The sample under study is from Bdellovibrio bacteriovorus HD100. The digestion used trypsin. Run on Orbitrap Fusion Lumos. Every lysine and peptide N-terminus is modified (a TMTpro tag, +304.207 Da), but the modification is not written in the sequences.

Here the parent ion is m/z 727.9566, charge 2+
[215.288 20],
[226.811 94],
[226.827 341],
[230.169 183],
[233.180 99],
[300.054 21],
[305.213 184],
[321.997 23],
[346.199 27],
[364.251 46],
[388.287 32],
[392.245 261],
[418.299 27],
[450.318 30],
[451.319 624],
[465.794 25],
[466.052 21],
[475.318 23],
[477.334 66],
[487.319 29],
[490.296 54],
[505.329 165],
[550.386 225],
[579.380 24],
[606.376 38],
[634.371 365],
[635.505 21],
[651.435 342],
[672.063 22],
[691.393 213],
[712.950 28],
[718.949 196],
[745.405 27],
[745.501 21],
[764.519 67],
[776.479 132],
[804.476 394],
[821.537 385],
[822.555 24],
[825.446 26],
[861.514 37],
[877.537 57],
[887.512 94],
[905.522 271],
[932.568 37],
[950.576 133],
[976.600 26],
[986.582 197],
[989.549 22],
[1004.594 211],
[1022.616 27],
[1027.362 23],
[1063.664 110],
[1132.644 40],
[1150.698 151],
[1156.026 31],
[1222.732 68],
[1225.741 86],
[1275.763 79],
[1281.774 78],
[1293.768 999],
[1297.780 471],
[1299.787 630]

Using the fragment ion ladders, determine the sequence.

The precursor at m/z 727.9566 with charge 2+ has a neutral mass of 1453.899 Da.

y series from the C-terminal end, starting value H2O + H+ (19.018):
y1 451.319: +432.301 = K(+304.21)
y2 550.386: +99.067 = V
y3 651.435: +101.049 = T
y4 764.519: +113.084 = L/I
y5 821.537: +57.018 = G
y6 950.576: +129.039 = E
y7 1063.664: +113.088 = L/I
Intact peptide (MH+) less the final y ion: 391.24 = S with the terminal +304.21

The b series is read from the N-terminus and starts from a proton (1.007):
b1 392.245: +391.238 = S with the terminal +304.21
b2 505.329: +113.084 = L/I
b3 634.371: +129.042 = E
b4 691.393: +57.022 = G
b5 804.476: +113.083 = L/I
b6 905.522: +101.046 = T
b7 1004.594: +99.072 = V
From: last b ion; to: whole peptide (MH+ - H2O); difference: 432.30 = K(+304.21)

Peptide match SLEGLTVK; calc. mass 1453.900 Da. Caveat: nothing in these steps tells L from I.

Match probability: 99%
Ion assignments:
intact tag	305.213
a1	364.251
b1	392.245
y1	451.319
a2	477.334
b2-18	487.319
b2	505.329
y2	550.386
a3	606.376
b3	634.371
y3	651.435
b4	691.393
precursor-18(2+)	718.949
y4	764.519
a5	776.479
b5	804.476
y5	821.537
b6-18	887.512
b6	905.522
y6-18	932.568
y6	950.576
a7	976.600
b7-18	986.582
b7	1004.594
y7	1063.664